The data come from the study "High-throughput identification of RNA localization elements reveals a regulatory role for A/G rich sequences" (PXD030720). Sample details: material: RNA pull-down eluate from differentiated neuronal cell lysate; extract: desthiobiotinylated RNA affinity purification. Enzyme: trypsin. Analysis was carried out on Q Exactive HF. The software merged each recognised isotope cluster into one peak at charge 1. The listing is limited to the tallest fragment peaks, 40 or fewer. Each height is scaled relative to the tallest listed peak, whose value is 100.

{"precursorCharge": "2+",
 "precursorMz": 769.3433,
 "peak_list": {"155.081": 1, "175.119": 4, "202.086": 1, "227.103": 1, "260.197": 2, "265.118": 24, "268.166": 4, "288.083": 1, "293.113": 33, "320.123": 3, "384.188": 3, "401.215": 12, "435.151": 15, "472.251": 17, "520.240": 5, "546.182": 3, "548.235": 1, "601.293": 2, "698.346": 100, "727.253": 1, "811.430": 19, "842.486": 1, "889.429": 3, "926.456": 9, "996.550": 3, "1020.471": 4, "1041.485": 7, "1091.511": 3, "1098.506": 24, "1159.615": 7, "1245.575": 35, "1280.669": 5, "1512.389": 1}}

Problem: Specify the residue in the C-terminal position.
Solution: Arginine (R).

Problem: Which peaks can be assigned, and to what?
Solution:
175.119	y1 +R
401.215	y3 +PE
472.251	y4 +A
601.293	y5 +E
698.346	y6 +P
811.430	y7 +I
926.456	y8 +D
1041.485	y9 +D
1098.506	y10 +G
1245.575	y11 +F
293.113	b2 +YE
727.253	b6
384.188	y3-NH3
265.118	a2
227.103	int. PE
288.083	int. GDD
320.123	int. FGD
435.151	int. FGDD

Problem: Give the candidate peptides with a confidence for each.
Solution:
* YEFGDDIPEAPER: 99%

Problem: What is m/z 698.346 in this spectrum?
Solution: For m/z 698.346, the assignment is y6: the last 6 residues (PEAPER), charge 1+.